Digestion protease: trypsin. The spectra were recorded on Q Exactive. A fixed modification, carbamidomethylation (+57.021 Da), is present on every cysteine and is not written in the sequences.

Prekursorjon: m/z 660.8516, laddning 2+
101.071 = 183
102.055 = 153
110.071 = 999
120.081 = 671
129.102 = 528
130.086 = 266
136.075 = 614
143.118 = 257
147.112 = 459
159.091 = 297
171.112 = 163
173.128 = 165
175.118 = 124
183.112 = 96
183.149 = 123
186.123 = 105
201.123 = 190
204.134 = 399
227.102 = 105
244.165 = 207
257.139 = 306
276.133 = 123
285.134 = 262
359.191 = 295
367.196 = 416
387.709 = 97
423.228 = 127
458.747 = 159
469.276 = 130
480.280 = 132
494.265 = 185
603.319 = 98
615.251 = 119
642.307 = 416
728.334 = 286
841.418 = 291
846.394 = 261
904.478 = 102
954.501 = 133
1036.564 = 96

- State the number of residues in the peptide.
  It has 11 residues.

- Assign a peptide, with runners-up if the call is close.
  HFDSQLLIYGK
Posterior probability: 99%

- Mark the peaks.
  110.071 immonium H, 120.081 immonium F, 136.075 immonium Y, 129.102 y1-H2O, 147.112 y1, 367.196 y3, 204.134 y2, 257.139 a2, 841.418 b7, 728.334 b6, 130.086 y1-NH3, 285.134 b2, 101.071 immonium Q, 954.501 b8, 480.280 y4, 615.251 b5, 186.123 y2-H2O, 1036.564 y9

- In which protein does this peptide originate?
  SAC1 like phosphatidylinositide phosphatase a (SACM1L, A0A671VH13), residues 292 to 302.